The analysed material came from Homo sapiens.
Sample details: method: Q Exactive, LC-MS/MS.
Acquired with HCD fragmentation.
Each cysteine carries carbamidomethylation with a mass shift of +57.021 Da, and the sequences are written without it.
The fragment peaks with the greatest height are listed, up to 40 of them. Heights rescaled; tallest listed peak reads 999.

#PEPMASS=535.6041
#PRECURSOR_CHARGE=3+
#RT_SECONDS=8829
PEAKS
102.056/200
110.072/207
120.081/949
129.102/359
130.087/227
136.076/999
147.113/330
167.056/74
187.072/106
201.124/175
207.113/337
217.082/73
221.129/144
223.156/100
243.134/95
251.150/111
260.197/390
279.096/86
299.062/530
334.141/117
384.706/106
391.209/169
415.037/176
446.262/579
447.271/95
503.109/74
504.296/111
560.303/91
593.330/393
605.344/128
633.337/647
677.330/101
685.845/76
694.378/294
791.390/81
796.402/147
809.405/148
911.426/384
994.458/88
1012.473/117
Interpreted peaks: Y immonium at 136.08 | F immonium at 120.08 | b5 at 633.34 | y4 at 446.26 | y5 at 593.33 | y2 at 260.20 | b7 at 911.43 | y1-H2O at 129.10 | a2 at 207.11 | y1 at 147.11 | y6 at 694.38 | y1-NH3 at 130.09 | E immonium at 102.06 | b3 at 391.21 | y7 at 809.41 | b6 at 796.40 | a5 at 605.34 | int. FGE at 334.14 | b8 at 1012.47 | b4 at 504.30 | int. GE at 187.07 | int. IE at 243.13 | b8-H2O at 994.46 | int. YD at 279.10 | y7-H2O at 791.39 | y11²⁺ at 685.85 | int. DT at 217.08
Candidate: SFRIEYDTFGELK [very strong, 99%]
Calculated mass: 1603.7882 Da
Precursor error: +1.4 ppm
Intensity explained: 79%
Backbone bonds with an ion: 10 of 12
From protein: Fumarate hydratase, mitochondrial (FH, P07954)
Location: 49-61
Taxon: Homo sapiens
Order taken from the database: S1-F2, G10-E11